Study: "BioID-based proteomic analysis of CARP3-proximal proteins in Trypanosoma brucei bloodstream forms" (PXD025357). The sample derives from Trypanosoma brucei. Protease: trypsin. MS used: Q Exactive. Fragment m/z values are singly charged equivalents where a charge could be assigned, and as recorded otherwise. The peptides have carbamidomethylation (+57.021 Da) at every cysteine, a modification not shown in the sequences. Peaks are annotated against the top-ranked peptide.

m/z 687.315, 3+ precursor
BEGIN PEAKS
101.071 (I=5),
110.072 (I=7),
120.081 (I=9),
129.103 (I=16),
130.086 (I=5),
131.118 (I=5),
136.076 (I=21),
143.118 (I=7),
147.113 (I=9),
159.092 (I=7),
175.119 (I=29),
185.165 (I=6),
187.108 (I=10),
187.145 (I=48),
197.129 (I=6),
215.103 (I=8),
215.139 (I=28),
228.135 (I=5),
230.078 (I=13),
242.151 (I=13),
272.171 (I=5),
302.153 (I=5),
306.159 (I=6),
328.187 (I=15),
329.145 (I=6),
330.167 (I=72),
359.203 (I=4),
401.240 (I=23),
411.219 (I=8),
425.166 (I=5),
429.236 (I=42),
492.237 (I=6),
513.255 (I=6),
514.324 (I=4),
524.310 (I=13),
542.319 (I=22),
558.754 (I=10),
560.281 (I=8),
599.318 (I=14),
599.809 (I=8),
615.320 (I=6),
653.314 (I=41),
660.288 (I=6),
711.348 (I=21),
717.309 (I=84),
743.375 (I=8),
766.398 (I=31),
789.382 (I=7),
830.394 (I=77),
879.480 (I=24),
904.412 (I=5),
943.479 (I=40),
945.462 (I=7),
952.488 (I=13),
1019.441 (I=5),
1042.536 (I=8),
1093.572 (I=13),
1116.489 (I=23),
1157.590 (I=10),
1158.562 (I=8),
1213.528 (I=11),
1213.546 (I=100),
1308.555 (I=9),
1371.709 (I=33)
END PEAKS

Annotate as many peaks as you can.
y1 at 175.119, y2 at 272.171, y3 at 359.203, y6 at 615.320, y8 at 789.382, y9 at 904.412, y10 at 1019.441, y11 at 1116.489, y11(2+) at 558.754, y12 at 1213.546, b2 at 230.078, b3 at 329.145, imm Q at 101.071, imm F at 120.081

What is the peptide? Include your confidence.
DNVQFATAPPDDSSNAASPR
Conf.: 99%

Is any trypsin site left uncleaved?
None.

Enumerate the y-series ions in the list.
y1, y2, y3, y6, y8, y9, y10, y11 and y12.

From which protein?
Uncharacterized protein (Tb10.70.4650, Q38BV2), residues 72 to 91.

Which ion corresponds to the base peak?
What appears at m/z 1213.546 is y12, namely the last 12 residues (PPDDSSNAASPR), charge 1+.